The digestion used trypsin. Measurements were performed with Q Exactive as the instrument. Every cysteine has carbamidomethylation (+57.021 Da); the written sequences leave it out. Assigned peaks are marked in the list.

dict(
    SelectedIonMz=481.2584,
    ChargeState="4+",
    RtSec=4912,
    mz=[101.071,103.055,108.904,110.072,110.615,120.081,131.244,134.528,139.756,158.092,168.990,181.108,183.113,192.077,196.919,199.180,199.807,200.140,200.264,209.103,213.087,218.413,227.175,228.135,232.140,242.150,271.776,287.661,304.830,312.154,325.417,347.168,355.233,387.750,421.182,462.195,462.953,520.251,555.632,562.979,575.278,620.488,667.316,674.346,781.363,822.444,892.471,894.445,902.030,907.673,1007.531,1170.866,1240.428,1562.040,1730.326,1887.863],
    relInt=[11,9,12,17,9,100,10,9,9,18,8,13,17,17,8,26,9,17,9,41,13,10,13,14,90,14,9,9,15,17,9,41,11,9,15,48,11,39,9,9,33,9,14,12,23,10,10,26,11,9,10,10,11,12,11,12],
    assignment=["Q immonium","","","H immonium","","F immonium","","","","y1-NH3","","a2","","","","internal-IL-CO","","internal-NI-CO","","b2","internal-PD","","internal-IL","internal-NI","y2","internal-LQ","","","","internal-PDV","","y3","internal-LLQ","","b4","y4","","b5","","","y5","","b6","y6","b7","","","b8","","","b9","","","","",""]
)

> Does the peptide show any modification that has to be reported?
None to report.

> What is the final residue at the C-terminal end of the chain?
Arginine, i.e. R.

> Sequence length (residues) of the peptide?
Its length is 17 residues.

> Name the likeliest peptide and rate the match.
AHPDVFNILLQVLDDGR
Estimated confidence: 0.99

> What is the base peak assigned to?
m/z 120.081: F immonium, the immonium ion of phenylalanine.

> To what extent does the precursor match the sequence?
The deviation from the calculated m/z of 481.2587 is -0.7 ppm.

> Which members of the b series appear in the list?
b2, b4, b5, b6, b7, b8 and b9.

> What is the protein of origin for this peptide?
Chaperone protein ClpB (clpB, P63285), residues 682 to 698.